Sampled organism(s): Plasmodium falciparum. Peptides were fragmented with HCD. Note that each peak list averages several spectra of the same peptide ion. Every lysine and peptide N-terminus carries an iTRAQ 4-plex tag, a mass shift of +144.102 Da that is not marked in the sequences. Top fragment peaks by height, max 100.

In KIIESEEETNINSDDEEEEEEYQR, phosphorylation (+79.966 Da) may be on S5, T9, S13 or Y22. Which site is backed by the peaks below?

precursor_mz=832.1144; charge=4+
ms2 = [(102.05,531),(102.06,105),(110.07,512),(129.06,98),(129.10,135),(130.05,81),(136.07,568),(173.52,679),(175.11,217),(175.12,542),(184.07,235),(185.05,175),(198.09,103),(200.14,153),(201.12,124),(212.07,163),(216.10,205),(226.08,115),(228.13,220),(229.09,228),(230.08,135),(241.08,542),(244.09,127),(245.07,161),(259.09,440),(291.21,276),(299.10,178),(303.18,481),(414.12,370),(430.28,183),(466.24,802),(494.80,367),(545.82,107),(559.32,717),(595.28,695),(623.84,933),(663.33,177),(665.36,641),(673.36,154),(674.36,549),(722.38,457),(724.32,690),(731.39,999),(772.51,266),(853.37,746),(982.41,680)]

The modification is located at S13, i.e. KIIESEEETNINS[+79.9663]DDEEEEEEYQR. Checked against b9++ at 674.36 and b10++ at 731.39: S13 fits, no fit for T9. The assignment to S13 agrees with b7++ at 559.32, b8++ at 623.84 and b10++ at 731.39, while the assignment to S5 does not. Fits S13, not Y22: y3 at 466.24, y4 at 595.28 and y6 at 853.37.

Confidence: good, 85%
Alternatives: KIIESEEET[+79.9663]NINSDDEEEEEEYQR (speculative, 10%)
Peak assignments under the best match: 102.05: imm E; 136.07: imm Y; 175.12: y1; 198.09: internal TN-H2O; 200.14: internal NI-CO; 216.10: internal TN; 228.13: internal NI; 241.08: internal EE-H2O; 245.07: internal DE; 259.09: internal EE; 303.18: y2; 430.28: b5++; 466.24: y3; 494.80: b6++; 559.32: b7++; 595.28: y4; 623.84: b8++; 665.36: b9-H2O++; 674.36: b9++; 722.38: b10-H2O++; 724.32: y5; 731.39: b10++; 772.51: b4; 853.37: y6; 982.41: y7